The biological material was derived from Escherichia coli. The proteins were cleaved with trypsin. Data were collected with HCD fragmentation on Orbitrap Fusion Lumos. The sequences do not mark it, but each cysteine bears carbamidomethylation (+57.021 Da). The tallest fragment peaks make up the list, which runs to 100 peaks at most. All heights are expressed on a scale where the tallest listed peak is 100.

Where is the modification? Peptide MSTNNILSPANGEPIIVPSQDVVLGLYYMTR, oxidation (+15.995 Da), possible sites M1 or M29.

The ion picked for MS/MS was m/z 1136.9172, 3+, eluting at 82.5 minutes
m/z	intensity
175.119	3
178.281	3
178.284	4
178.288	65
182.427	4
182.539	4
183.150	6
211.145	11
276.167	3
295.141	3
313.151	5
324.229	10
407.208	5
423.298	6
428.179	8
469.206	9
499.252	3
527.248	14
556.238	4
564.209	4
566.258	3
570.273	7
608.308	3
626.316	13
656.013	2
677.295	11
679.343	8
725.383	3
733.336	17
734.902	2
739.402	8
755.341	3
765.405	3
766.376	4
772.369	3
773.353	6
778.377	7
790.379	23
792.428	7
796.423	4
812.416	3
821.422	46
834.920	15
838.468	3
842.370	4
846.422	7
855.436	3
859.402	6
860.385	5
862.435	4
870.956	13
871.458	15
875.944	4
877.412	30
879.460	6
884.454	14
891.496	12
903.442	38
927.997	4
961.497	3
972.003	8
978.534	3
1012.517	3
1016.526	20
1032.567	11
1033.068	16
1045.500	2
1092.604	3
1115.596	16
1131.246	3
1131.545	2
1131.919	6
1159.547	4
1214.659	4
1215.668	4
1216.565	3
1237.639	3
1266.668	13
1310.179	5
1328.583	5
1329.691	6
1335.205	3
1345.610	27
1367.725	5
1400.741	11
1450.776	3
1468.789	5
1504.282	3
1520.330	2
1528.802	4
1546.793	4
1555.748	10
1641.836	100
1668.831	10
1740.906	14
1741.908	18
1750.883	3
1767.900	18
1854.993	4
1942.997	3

The modification lies on M1, hence M(ox)STNNILSPANGEPIIVPSQDVVLGLYYMTR. y14(2+) at 821.422, y7 at 903.442 and y14 at 1641.836: consistent with M1, not with M29.

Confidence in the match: 99%
Annotation: y14 (1641.836) | y14(2+) (821.422) | y7 (903.442) | b8 (877.412) | b13 (1345.610) | b7 (790.379) | y8 (1016.526) | y15+i (1741.908) | b17 (1767.900) | y5 (733.336) | y18(2+)+i (1033.068) | y9 (1115.596) | y15(2+)+i (871.458) | y15 (1740.906) | internal PSQDV (527.248) | internal PSQDVV (626.316) | y23(2+) (1266.668) | y15(2+) (870.956) | y18(2+) (1032.567) | internal PI (211.145) | b6 (677.295) | b16 (1668.831) | internal PII (324.229) | b15 (1555.748) | internal PANGE (469.206) | internal PSQD (428.179) | y4 (570.273) | y6 (846.422) | internal PIIV (423.298) | b8-H2O (859.402) | internal PI-CO (183.150) | b7-NH3 (773.353) | y11 (1329.691) | b13-NH3 (1328.583) | b8-NH3 (860.385) | y24(2+) (1310.179) | internal PSQ (313.151) | y3 (407.208) | b11 (1159.547) | y28-NH3(2+) (1528.802) | y15-NH3(2+) (862.435) | y10+i (1215.668) | b5 (564.209) | y10 (1214.659) | y2 (276.167) | b12 (1216.565) | b17-NH3 (1750.883) | p-NH3(3+) (1131.246) | b7-H2O (772.369) | y1 (175.119) | internal PSQ-H2O (295.141) | internal PANGEP (566.258) | y14-H2O(2+) (812.416) | a11 (1131.545) | b10 (1045.500)